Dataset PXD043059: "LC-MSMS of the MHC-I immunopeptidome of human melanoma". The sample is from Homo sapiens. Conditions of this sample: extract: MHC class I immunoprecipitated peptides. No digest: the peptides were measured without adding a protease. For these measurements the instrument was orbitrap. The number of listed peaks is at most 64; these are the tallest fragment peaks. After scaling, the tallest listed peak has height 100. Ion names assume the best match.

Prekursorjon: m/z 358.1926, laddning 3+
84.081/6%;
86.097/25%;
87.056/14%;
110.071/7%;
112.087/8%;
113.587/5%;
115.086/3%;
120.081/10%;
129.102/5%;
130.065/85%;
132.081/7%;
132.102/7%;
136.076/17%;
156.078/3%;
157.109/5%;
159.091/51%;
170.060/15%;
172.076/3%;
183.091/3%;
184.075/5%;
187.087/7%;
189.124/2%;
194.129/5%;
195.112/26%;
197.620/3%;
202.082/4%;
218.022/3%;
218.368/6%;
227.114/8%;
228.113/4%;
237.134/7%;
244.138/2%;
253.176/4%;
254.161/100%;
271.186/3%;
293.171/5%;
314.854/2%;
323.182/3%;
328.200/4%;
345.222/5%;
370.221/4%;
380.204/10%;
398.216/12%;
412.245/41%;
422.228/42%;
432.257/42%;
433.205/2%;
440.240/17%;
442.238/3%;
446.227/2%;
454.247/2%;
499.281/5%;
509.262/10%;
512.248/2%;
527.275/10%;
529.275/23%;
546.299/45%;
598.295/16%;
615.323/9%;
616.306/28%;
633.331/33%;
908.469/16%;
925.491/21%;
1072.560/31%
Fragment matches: 132.10 [y1], 189.12 [y2], 345.22 [y3], 432.26 [y4], 546.30 [y5], 633.33 [y6], 254.16 [b2], 440.24 [b3], 527.28 [b4], 328.20 [y3-NH3], 529.28 [y5-NH3], 615.32 [y6-H2O], 616.31 [y6-NH3], 237.13 [b2-NH3], 422.23 [b3-H2O], 509.26 [b4-H2O], 412.25 [a3], 499.28 [a4], 1072.56 [p], 202.08 [int. SN], 244.14 [int. SR], 86.10 [immonium L/I], 87.06 [immonium N], 112.09 [immonium R-NH3], 159.09 [immonium W]
Shortlist:
1) RPWSNSRGL	firm, 99%
Formula: C46H73N17O13
Error: -1.3 ppm
Explained intensity: 62%
Bond coverage: 7 of 8
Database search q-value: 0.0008
Organism: Homo sapiens
Order taken from the database: R1-P2